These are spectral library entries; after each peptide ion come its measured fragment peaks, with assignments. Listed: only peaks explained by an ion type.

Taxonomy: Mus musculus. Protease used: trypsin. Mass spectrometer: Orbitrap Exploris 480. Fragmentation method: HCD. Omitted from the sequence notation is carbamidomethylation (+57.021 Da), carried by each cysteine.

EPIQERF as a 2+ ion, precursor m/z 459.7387
692.374   0.343 <y5>
675.348   0.179 <y5-17>
597.292   0.112 <b5>
579.293   0.198 <y4>
468.245   0.161 <b4>
451.228   0.639 <y3>
450.732   0.172 <prec-18^2>
395.217   0.687 <y6^2>
386.704   0.196 <y6-17^2>
322.188   0.674 <y2>
227.103   0.241 <b2>
209.092   0.109 <b2-18>
199.108   0.399 <a2>
120.081   1.000 <immonium F>
Match probability: 95%

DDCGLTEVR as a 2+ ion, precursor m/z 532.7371
834.417   0.344 <y7>
674.385   1.000 <y6>
617.361   0.193 <y5>
504.278   0.644 <y4>
417.712   0.125 <y7^2>
403.233   0.206 <y3>
274.187   0.274 <y2>
231.061   0.193 <b2>
203.067   0.124 <a2>
175.120   0.270 <y1>
133.043   0.456 <immonium C(cam)>
Match probability: 99%